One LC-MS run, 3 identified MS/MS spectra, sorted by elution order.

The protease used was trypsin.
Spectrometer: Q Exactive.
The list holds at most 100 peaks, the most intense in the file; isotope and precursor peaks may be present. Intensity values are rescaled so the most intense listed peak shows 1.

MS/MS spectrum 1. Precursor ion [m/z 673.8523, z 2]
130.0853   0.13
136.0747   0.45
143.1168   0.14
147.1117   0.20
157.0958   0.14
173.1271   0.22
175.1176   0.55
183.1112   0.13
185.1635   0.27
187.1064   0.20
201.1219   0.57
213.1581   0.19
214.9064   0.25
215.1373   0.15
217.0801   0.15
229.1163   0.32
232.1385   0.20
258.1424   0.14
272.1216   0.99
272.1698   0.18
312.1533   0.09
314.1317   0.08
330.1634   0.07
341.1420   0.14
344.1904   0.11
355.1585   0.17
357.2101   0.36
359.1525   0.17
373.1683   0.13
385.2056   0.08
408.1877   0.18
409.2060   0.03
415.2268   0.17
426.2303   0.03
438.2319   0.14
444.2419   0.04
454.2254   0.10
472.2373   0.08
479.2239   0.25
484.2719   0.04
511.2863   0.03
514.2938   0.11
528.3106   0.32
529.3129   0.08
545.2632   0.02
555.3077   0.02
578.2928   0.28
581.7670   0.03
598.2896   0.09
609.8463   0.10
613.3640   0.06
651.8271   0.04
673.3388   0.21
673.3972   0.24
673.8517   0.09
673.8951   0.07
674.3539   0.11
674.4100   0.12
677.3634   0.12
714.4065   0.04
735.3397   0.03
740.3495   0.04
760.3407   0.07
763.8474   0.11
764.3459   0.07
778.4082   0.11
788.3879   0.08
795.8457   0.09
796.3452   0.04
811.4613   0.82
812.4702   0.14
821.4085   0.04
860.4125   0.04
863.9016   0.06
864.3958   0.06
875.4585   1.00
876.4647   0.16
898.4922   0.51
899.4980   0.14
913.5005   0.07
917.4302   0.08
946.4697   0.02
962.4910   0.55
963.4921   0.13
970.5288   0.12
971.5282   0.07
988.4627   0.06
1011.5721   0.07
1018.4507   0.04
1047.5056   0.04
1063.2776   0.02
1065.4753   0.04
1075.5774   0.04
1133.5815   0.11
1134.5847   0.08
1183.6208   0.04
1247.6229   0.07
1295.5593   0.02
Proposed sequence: VGDISPTVVAGGM[+15.9949]K
Estimated probability: 99%
Also possible: none in contention
Modified residues: oxidation on M13; Theoretical neutral mass: 1345.6912 Da; Precursor error: -0.8 ppm; Explained intensity: 50%; Cleavages seen: 11 of 13
Marked peaks: 130.0853: y1-NH3 | 147.1117: y1 | 157.0958: b2 | 272.1216: b3 | 344.1904: y4-CH4SO | 357.2101: a4 | 373.1683: internal-GDIS | 385.2056: b4 | 408.1877: y4 | 415.2268: y5-CH4SO | 438.2319: y9++ | 444.2419: a5 | 454.2254: b5-H2O | 472.2373: b5 | 479.2239: y5 | 514.2938: y6-CH4SO | 578.2928: y6 | 613.3640: y7-CH4SO | 673.8517: parent++ | 674.3539: parent++ 13C | 677.3634: y7 | 714.4065: y8-CH4SO | 778.4082: y8 | 811.4613: y9-CH4SO | 812.4702: y9-CH4SO 13C | 875.4585: y9 | 876.4647: y9 13C | 898.4922: y10-CH4SO | 899.4980: y10-CH4SO 13C | 962.4910: y10 | 963.4921: y10 13C | 1011.5721: y11-CH4SO | 1075.5774: y11 | 1183.6208: y13-CH4SO | 1247.6229: y13

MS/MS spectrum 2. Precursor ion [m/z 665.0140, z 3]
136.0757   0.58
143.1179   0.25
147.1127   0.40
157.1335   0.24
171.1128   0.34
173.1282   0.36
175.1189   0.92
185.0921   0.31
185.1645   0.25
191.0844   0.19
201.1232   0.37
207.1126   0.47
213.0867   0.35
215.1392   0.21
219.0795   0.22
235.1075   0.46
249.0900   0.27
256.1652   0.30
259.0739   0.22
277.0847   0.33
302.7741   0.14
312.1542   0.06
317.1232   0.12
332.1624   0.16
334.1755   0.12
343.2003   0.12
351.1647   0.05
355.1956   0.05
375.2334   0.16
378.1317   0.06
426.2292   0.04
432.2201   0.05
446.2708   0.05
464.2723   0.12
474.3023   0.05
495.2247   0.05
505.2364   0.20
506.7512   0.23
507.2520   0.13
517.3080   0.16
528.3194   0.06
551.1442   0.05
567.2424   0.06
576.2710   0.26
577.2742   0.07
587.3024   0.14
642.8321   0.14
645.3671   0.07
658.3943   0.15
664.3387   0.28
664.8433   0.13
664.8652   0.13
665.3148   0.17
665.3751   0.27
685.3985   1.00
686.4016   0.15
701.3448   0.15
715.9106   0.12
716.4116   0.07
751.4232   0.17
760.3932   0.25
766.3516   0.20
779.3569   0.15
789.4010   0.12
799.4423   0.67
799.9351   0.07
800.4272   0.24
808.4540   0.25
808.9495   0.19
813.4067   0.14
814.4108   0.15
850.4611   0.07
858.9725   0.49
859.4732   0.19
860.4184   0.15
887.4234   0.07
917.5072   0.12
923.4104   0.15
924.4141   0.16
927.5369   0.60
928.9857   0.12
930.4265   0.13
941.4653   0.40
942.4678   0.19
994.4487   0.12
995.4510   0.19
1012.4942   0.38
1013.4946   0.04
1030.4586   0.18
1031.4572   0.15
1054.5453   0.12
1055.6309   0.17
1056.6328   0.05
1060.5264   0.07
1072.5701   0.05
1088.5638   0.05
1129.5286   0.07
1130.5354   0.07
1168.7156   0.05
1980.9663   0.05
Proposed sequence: M[+15.9949]ETNADFLKKNPNVSIR
Estimated probability: 99%
Also possible: none in contention
Modified residues: oxidation on M1; Theoretical neutral mass: 1992.0099 Da; Precursor error: +5.2 ppm; Explained intensity: 35%; Cleavages seen: 13 of 16
Marked peaks: 175.1189: y1 | 213.0867: b2-CH4SO | 249.0900: a2 | 259.0739: b2-H2O | 277.0847: b2 | 343.2003: y6++ | 375.2334: y3 | 378.1317: b3 | 464.2723: y8++ | 474.3023: y4 | 528.3194: y9++ | 658.3943: y11++ | 685.3985: y6 | 686.4016: y6 13C | 715.9106: y12++ | 716.4116: y12++ 13C | 751.4232: y13++ | 799.4423: y7 | 808.4540: y14++ | 808.9495: y14++ 13C | 850.4611: y15-NH3++ | 858.9725: y15++ | 859.4732: y15++ 13C | 927.5369: y8 | 1055.6309: y9 | 1056.6328: y9 13C | 1168.7156: y10

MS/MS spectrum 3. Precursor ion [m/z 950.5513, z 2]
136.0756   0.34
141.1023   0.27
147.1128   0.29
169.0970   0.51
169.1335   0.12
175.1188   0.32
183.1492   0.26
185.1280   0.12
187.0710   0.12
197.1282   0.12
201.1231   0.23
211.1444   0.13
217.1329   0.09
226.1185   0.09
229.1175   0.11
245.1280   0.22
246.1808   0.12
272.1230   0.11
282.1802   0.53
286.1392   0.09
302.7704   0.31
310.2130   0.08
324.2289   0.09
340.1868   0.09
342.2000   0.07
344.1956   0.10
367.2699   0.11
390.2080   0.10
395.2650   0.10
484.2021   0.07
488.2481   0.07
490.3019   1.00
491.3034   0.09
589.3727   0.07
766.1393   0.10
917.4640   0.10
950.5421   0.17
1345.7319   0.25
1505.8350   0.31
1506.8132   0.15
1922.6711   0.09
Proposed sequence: APILEGAQFATLVVPFVK
Estimated probability: 90%
Also possible: none in contention
Modified residues: none; Theoretical neutral mass: 1899.0870 Da; Precursor error: +0.6 ppm; Explained intensity: 60%; Cleavages seen: 7 of 17
Marked peaks: 141.1023: a2 | 147.1128: y1 | 169.0970: b2 | 169.1335: internal-VP-CO | 183.1492: internal-PI-CO | 187.0710: internal-EG | 197.1282: internal-VP | 211.1444: internal-PI | 217.1329: internal-PF-CO | 245.1280: internal-PF | 246.1808: y2 | 282.1802: b3 | 324.2289: internal-PIL | 344.1956: internal-VPF | 367.2699: a4 | 395.2650: b4 | 490.3019: y4 | 491.3034: y4 13C | 589.3727: y5 | 1505.8350: y14